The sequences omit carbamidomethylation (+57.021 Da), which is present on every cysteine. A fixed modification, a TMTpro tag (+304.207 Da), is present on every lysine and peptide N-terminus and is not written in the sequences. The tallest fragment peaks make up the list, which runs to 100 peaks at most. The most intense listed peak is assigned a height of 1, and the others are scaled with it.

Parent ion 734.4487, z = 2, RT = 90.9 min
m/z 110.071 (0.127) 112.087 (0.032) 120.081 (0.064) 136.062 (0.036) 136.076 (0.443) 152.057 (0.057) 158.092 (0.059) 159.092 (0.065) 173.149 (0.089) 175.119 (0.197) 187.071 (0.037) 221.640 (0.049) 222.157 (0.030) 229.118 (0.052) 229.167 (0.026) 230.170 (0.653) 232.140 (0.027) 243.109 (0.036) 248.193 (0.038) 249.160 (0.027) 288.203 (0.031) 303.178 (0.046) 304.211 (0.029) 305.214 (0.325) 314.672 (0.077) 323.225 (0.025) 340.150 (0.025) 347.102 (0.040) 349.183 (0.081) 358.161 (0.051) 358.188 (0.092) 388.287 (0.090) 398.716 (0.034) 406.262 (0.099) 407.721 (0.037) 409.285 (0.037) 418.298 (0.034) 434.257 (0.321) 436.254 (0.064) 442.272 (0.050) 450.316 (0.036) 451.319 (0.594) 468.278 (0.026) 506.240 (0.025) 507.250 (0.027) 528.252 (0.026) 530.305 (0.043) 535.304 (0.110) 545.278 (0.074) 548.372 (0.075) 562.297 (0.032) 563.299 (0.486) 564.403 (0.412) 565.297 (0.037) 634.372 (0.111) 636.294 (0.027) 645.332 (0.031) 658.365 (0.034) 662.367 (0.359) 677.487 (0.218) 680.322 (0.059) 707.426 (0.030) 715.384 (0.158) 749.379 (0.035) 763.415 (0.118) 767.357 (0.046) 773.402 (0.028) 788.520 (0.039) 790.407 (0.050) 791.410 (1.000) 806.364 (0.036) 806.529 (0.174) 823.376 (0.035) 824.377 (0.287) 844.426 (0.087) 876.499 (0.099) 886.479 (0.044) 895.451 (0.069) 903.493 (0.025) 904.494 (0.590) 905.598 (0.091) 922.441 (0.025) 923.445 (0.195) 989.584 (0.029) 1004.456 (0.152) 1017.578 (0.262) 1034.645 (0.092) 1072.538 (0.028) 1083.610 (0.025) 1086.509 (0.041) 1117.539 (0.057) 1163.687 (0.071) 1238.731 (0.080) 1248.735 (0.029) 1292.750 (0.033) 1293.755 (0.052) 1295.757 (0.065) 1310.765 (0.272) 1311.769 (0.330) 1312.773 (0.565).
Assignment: EEVEILK
ID confidence: confident
PTMs: only the fixed ones; Molecular formula: C54[13C]14H116N10[15N]4O20; Bond coverage: 6 of 6; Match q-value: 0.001; Protein: TSC22 domain family protein 3 (TSC22D3, Q99576); Location: 71-77; Taxon: Homo sapiens; Precursor neutral mass: 1466.883 Da; Order taken from the database: none
Interpreted peaks: 229.118 is int(EV), 305.214 is tag ion, 340.150 is int(EVE-H2O), 358.161 is int(EVE), 406.262 is a(1), 434.257 is b(1), 451.319 is y(1), 535.304 is a(2), 563.299 is b(2), 564.403 is y(2), 634.372 is a(3), 662.367 is b(3), 677.487 is y(3), 763.415 is a(4), 773.402 is b(4)-H2O, 788.520 is y(4)-H2O, 791.410 is b(4), 806.529 is y(4), 876.499 is a(5), 886.479 is b(5)-H2O, 904.494 is b(5), 905.598 is y(5), 989.584 is a(6), 1017.578 is b(6), 1034.645 is y(6)

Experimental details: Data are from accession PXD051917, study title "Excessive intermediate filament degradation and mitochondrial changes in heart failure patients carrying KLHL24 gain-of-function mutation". The sample under study is from Homo sapiens. Digest: trypsin. Note that the data were acquired on Orbitrap Exploris 480 with HCD fragmentation.